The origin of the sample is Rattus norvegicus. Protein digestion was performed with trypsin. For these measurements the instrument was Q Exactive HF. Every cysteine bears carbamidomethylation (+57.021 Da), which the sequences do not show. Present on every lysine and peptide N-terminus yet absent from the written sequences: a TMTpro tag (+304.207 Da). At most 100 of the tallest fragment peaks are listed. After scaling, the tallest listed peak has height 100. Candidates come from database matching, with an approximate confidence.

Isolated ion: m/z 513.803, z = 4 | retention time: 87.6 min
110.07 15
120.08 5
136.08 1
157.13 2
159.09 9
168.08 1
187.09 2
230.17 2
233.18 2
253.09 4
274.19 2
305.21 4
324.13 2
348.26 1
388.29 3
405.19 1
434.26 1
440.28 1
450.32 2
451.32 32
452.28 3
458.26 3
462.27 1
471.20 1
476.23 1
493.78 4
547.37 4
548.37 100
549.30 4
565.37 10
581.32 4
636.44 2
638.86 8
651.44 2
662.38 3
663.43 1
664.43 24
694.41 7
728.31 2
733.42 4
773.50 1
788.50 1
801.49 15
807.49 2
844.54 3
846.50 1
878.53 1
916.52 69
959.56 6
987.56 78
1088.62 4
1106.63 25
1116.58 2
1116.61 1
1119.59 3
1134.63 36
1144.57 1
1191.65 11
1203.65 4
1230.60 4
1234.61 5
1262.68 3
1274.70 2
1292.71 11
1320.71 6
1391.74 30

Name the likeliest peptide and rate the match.
  FLVHDAFWALPK [99%]

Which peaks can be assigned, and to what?
110.07: Imm-H
120.08: Imm-F
159.09: Imm-W
253.09: internal HD
305.21: whole tag
324.13: internal HDA
405.19: internal AFW
451.32: y1
452.28: b1
471.20: internal HDAF
476.23: internal AFWA
548.37: y2
565.37: b2
636.44: a3
664.43: b3
773.50: a4
801.49: b4
916.52: b5
959.56: a6
987.56: b6
1106.63: a7
1116.61: b7-H2O
1134.63: b7
1292.71: a8
1320.71: b8
1391.74: b9